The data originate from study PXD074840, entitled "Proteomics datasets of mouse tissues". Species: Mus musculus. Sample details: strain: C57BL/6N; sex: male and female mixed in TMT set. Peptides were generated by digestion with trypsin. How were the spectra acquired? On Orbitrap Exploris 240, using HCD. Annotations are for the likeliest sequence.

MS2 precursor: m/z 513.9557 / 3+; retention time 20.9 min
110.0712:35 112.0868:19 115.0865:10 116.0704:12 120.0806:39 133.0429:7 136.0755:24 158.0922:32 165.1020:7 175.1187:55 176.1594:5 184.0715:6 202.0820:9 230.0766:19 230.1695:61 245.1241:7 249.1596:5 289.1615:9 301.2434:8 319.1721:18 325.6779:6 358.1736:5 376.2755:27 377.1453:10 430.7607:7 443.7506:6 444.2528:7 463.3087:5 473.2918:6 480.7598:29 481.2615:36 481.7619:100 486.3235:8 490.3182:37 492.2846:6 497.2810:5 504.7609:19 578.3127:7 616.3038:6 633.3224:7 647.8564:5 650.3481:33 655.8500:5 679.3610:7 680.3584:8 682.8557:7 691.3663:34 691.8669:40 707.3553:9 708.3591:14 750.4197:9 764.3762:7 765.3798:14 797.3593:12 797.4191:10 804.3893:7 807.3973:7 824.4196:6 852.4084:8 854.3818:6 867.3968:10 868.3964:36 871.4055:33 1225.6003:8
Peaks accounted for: 112.0868 [imm(R-17)], 136.0755 [imm(Y)], 158.0922 [y1-17], 175.1187 [y1], 230.1695 [intact tag], 430.7607 [y5^2], 647.8564 [b7^2], 680.3584 [b4]
Putative peptide: [+229.1629]-YGTEEQK[+229.1629]AR [90%]
Formula: C61[13C]8H112N16[15N]2O21
Explained intensity: 20%
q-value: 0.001
Neutral mass: 1538.845 Da
Order not fixed by the main ion series: Y1-E4, E5-K7